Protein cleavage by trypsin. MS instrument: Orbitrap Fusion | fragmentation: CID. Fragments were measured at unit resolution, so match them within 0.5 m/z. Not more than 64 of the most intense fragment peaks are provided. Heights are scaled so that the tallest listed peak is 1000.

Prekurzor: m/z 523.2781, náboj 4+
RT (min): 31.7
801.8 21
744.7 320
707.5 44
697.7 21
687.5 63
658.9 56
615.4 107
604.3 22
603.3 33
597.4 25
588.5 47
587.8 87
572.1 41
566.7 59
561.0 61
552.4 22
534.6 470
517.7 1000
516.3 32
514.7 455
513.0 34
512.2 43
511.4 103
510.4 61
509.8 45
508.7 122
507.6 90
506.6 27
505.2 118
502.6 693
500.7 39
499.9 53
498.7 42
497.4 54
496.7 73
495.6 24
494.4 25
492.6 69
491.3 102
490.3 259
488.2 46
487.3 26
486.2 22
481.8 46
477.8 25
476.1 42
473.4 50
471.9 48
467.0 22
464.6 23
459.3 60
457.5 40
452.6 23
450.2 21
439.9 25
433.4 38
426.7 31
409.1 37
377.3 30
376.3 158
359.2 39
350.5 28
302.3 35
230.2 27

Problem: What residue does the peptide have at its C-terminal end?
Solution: Lysine, symbol K.

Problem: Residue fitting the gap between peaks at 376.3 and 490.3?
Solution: The gap is 114.0, which matches asparagine (N), residue mass 114.0.

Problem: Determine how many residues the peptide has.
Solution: A total of 15 residues.

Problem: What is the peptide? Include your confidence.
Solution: (tmt)-M(ox)GQHSLVAC(cam)SGNLNK(tmt)
Confidence: firm

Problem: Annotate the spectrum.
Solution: 376.3 (y1+); 490.3 (y2+); 491.3 (y2+ iso1); 511.4 (y7++); 587.8 (y9-NH3++ or y9-H2O++); 615.4 (b9++); 744.7 (b12++)

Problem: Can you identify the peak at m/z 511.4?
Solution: The annotation at m/z 511.4 is y7++, which stands for the last 7 residues (CSGNLNK), charge 2+.